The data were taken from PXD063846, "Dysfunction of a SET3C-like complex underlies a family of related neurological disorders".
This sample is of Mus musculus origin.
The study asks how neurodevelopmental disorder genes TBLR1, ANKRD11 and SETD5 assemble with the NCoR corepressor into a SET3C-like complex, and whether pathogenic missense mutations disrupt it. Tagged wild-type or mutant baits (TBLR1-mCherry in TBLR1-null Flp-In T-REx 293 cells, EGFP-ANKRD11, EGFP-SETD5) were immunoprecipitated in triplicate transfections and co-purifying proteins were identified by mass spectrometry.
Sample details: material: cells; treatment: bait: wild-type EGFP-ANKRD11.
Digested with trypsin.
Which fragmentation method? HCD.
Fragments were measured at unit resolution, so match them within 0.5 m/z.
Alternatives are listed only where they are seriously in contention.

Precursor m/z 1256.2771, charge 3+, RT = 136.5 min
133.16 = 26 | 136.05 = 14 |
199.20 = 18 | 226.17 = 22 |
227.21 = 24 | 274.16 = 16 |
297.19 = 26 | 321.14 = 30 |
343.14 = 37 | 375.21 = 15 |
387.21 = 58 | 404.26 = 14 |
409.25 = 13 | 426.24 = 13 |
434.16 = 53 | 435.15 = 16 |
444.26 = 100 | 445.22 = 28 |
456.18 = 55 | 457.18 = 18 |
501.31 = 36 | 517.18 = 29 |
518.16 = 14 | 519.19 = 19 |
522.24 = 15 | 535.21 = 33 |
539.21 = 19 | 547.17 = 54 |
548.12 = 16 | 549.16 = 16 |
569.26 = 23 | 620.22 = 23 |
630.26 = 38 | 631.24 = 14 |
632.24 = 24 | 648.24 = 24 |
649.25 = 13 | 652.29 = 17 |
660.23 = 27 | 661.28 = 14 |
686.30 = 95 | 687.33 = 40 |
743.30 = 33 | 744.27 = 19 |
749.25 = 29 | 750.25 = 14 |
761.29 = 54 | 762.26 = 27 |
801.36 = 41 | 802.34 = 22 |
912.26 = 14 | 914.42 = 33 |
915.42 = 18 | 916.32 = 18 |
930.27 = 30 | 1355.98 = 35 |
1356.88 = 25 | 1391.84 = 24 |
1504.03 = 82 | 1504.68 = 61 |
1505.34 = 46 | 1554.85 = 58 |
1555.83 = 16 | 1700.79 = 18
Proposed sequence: ILC(+57.02)C(+57.02)ITPQAPQC(+57.02)YAEYVTYTGSYLLDGK(+57.02)PLSK - long shot, 30%
Assigned peaks:
Imm-Y 136.05
a2 199.20
b2 227.21
b4(2+) 274.16
b3 387.21
y4-H2O 426.24
y4 444.26
y4 M+1 445.22
a4 519.19
b4 547.17
b4 M+1 548.12
a5 632.24
b5 660.23
b5 M+1 661.28
y6 686.30
y6 M+1 687.33
b6-H2O 743.30
b6-H2O M+1 744.27
b6 761.29
b6 M+1 762.26
y7 801.36
y7 M+1 802.34
y8 914.42
y8 M+1 915.42
y23(2+) 1355.98
y26(2+) 1504.03